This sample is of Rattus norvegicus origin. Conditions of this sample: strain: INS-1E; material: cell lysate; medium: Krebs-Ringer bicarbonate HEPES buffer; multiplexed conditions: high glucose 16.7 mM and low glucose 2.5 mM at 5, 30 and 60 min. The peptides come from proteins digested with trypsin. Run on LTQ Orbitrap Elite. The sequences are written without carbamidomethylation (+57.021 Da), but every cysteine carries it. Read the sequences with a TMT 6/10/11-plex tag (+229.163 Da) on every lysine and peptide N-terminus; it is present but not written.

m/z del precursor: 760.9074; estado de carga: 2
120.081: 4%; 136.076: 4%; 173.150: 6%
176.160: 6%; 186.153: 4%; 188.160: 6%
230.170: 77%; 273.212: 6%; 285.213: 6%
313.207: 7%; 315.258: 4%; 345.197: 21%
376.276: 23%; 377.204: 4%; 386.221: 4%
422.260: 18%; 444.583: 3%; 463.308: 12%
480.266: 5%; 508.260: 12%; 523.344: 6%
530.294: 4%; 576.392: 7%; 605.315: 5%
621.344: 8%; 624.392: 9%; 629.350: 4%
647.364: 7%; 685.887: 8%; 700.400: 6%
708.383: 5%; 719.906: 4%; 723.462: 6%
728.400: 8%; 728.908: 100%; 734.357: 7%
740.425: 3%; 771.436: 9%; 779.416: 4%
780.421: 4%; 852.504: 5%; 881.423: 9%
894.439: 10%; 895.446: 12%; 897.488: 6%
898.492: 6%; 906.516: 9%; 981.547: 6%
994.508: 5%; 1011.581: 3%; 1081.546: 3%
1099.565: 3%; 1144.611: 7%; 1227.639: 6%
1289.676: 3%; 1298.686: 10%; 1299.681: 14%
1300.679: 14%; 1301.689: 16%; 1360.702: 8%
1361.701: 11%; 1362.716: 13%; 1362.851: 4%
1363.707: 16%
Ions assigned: 376.276: y1 +K; 463.308: y2 +S; 576.392: y3 +L; 723.462: y4 +F; 852.504: y5 +E; 981.547: y6 +E; 1144.611: y7 +Y; 377.204: b1 +M(+15.99); 605.315: b3-CH4SO; 734.357: b4-CH4SO; 881.423: b5-CH4SO; 994.508: b6-CH4SO; 1081.546: b7-CH4SO; 728.908: prec-CH4SO 2+; 120.081: imm(F); 136.076: imm(Y); 230.170: cleaved tag
Candidate peptides:
1. M(+15.99)YEEFLSK | fairly high, 90%
PTMs: oxidation on M1 | Theoretical neutral mass: 1519.7998 Da | Precursor mass error: +0.3 ppm | Cleavages seen: 7 of 7 | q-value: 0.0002 | Neutral mass: 1519.800 Da